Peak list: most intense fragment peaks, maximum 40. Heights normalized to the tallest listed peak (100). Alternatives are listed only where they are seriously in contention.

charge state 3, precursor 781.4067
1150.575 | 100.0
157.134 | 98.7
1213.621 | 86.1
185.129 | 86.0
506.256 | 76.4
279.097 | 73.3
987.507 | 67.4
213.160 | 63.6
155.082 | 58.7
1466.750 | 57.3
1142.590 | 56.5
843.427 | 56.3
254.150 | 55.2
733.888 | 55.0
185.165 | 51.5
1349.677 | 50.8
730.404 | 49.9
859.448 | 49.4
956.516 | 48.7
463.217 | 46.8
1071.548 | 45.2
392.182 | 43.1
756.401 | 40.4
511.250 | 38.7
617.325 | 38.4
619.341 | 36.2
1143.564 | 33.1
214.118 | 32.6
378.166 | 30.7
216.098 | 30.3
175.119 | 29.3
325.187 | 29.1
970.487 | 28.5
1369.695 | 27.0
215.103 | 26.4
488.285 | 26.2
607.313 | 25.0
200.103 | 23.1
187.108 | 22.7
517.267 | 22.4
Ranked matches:
1. ALYDVVNTPGVAADLSHISSNAK - almost certain, 99%
Modified residues: none | Calculated monoisotopic mass: 2341.1914 Da | Precursor mass error: +2.9 ppm | Share of listed intensity explained: 67% | Protein: Malate dehydrogenase (MMYC01_208762, A0A175VPT8) | Protein positions: 31-53 | Species: Madurella mycetomatis | Stretches of unproven order: A1-L2, Y3-D4, V5-T8, G10-V11, S19-K23
Peak annotations: int PG at 155.08, a2 at 157.13, b2 at 185.13, int DV-CO at 187.11, int VN at 214.12, int DV at 215.10, int NT at 216.10, int PGV at 254.15, int YD at 279.10, int PGVA at 325.19, int YDV at 378.17, int LYD at 392.18, b4 at 463.22, y5 at 506.26, int PGVAAD at 511.25, y12++ at 607.31, y6 at 619.34, y15++ at 733.89, y7 at 756.40, y8 at 843.43, y9 at 956.52, y10 at 1071.55, y11 at 1142.59, y12 at 1213.62, y14 at 1369.70, y15 at 1466.75

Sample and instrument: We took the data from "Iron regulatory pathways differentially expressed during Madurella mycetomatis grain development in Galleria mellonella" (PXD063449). Taxonomy: Madurella mycetomatis. The sample: strain: MM55; material: mycelia; treatment: iron limitation; time: 7 days; medium: iron-deplete yeast nitrogen base with glucose and glutamine, pH 6.5; extract: SDS lysate, FASP tryptic digest. The enzyme used for digestion was trypsin. Acquisition details: instrument Q Exactive, fragmentation HCD.